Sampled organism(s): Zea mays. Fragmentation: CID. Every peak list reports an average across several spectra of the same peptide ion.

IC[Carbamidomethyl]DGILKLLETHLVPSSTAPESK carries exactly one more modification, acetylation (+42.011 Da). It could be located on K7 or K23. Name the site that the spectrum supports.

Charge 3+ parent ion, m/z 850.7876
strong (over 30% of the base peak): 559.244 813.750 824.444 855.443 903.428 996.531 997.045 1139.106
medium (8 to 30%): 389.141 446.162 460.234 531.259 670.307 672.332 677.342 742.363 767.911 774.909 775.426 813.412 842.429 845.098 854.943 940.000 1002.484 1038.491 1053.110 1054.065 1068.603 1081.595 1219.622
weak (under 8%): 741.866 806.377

Modification site K7, peptide IC[Carbamidomethyl]DGILK[Acetyl]LLETHLVPSSTAPESK. K7 accounts for b14++ at 824.444, y16++ at 854.943 and y9 at 903.428, which K23 cannot do.

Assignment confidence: 99%
Fragment ions: y9 903.428 | b14++ 824.444 | y18++ 996.531 | y21++ 1139.106 | b5 559.244 | y18++ M+1 997.045 | y16++ M+1 855.443 | y16++ 854.943 | prec-NH3+++ 845.098 | y13++ 677.342 | b7 842.429 | b4 446.162 | y17++ 940.000 | y20++ 1081.595 | b6 672.332 | y5 531.259 | b13++ 774.909 | y4 460.234 | b3 389.141 | y10 1002.484 | b9 1068.603 | y14++ 741.866 | y8 806.377